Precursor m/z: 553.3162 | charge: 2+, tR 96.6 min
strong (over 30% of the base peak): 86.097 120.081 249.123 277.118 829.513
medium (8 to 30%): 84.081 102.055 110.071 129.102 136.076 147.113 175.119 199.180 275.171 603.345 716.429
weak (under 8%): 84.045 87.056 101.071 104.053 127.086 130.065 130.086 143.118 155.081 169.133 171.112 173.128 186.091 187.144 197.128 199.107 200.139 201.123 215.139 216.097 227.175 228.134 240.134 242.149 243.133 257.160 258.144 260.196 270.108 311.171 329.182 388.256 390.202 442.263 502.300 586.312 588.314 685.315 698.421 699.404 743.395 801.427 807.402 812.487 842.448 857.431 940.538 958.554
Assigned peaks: 147.113 y1+ | 275.171 y2+ | 388.256 y3+ | 502.300 y4+ | 603.345 y5+ | 716.429 y6+ | 829.513 y7+ | 958.554 y8+ | 277.118 b2+ | 390.202 b3+ | 129.102 y1-H2O+ | 130.086 y1-NH3+ | 257.160 y2-H2O+ | 258.144 y2-NH3+ | 698.421 y6-H2O+ | 699.404 y6-NH3+ | 812.487 y7-NH3+ | 940.538 y8-H2O+ | 249.123 a2+ | 187.144 LT-CO internal | 197.128 LT-H2O internal | 199.180 IL-CO internal | 200.139 NL-CO internal | 215.139 LT internal | 216.097 TN internal | 227.175 IL internal | 228.134 NL internal | 242.149 LQ internal | 243.133 EI internal | 311.171 LTN-H2O internal | 329.182 LTN internal | 442.263 ILTN internal | 84.045 Imm-E-H2O | 84.081 Imm-K-NH3 | 86.097 Imm-L/I | 87.056 Imm-N | 101.071 Imm-Q | 102.055 Imm-E | 120.081 Imm-F
Peptide call: FEILTNLQK
Estimated confidence: high, 99%
Not ruled out: none close
Formula: C51H84N12O15 | Backbone bonds with an ion: 8 of 8 | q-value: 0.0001 | Stretches of unproven order: none

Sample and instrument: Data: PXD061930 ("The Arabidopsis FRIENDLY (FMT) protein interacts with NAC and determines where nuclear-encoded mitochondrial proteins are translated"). Sample source (organism): Arabidopsis thaliana. The sample: material: seedlings; time: 8 days growth, 6 h biotin labelling; medium: liquid medium; extract: streptavidin-purified biotinylated proteins, on-bead trypsin digest. Digest: trypsin. The mass spectrometer used for acquisition was Q Exactive Plus.